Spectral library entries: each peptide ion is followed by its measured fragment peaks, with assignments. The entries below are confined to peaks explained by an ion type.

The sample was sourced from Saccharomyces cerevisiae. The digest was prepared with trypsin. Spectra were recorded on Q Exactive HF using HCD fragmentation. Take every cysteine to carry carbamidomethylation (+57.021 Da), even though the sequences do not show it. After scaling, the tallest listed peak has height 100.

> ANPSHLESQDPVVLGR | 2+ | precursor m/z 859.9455
1349.710 : 9 "y12"
1212.659 : 24 "y11"
1099.574 : 31 "y10"
1079.476 : 9 "b10"
970.531 : 19 "y9"
767.404 : 45 "y14^2+"
749.360 : 9 "b7"
675.364 : 26 "y12^2+"
640.414 : 77 "y6"
620.317 : 13 "b6"
507.230 : 10 "b5"
489.217 : 11 "b5-18"
458.224 : 11 "internal-LESQ"
444.293 : 8 "y4"
369.250 : 17 "internal-VVLG"
345.224 : 13 "y3"
322.151 : 8 "internal-PSH"
270.181 : 17 "internal-VLG"
232.141 : 12 "y2"
225.098 : 14 "internal-SH"
197.128 : 9 "internal-PV"
186.087 : 14 "b2"
185.092 : 8 "internal-PS"
175.119 : 100 "y1"
158.092 : 11 "a2"
110.072 : 63 "imm H"
101.071 : 8 "imm Q"
Match confidence: 0.99

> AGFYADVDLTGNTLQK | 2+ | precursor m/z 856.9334
1274.657 : 19 "y12"
1203.628 : 19 "y11"
1088.597 : 15 "y10"
989.531 : 28 "y9"
874.507 : 13 "y8"
761.419 : 22 "y7"
660.370 : 18 "y6"
607.247 : 9 "b6-18"
489.306 : 9 "y4"
439.198 : 10 "b4"
411.203 : 15 "a4"
350.135 : 17 "internal-YAD"
330.131 : 8 "internal-DVD"
276.134 : 36 "b3"
275.172 : 9 "y2"
258.146 : 15 "y2-17"
147.113 : 17 "y1"
136.076 : 63 "imm Y"
130.087 : 9 "y1-17"
129.103 : 32 "y1-18"
120.081 : 100 "imm F"
101.071 : 9 "a2"
Match confidence: 0.90

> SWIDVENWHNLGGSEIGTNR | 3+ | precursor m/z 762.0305
1254.621 : 40 "y12"
1117.562 : 55 "y11"
1005.989 : 44 "y18^2+"
1003.522 : 27 "y10"
997.485 : 26 "y18-17^2+"
949.444 : 45 "y17^2+"
891.928 : 23 "y16^2+"
890.435 : 61 "y9"
833.407 : 23 "y8"
777.880 : 12 "y14^2+"
627.814 : 20 "y12^2+"
560.323 : 16 "y5"
447.233 : 19 "y4"
274.119 : 100 "b2"
246.125 : 81 "a2"
175.119 : 18 "y1"
159.092 : 28 "imm W"
110.072 : 21 "imm H"
Match confidence: 0.99